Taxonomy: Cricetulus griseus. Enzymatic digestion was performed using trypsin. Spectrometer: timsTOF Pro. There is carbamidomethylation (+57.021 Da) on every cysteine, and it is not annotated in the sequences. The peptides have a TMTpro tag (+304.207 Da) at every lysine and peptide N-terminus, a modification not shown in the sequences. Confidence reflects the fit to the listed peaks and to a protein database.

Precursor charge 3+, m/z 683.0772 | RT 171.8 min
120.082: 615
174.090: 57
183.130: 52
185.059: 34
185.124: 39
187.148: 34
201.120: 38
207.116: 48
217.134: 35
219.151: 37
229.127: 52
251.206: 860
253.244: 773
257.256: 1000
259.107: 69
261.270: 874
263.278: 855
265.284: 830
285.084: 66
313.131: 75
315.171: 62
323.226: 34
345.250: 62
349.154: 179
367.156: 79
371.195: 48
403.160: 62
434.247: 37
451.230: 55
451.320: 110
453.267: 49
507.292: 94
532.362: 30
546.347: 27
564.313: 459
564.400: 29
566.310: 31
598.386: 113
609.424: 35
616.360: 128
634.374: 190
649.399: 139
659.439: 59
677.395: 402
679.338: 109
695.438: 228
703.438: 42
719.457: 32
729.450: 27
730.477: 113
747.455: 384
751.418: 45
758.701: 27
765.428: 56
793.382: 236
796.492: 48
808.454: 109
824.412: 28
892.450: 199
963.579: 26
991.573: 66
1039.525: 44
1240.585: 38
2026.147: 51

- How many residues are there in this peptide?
  Residues: 12.

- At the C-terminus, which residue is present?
  K (lysine).

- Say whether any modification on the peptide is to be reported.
  No, none.

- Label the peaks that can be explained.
  120.082,F immonium
451.320,y1
598.386,y2
616.360,b3-H2O
634.374,b3
677.395,prec-NH3+++
695.438,y3
719.457,a4
729.450,b4-H2O
747.455,b4
796.492,y4
963.579,a6
991.573,b6

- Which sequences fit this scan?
  EVTLPFLFTPFK (99%)

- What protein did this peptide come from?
  GPI ethanolamine phosphate transferase 1 (Pign, A0A8C2M2G6), residues 380 to 391; the same sequence is also encoded elsewhere (other genes: 2).

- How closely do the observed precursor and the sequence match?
  Theoretical m/z 683.0756; mass error +2.3 ppm.

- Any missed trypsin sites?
  Missed sites: 0.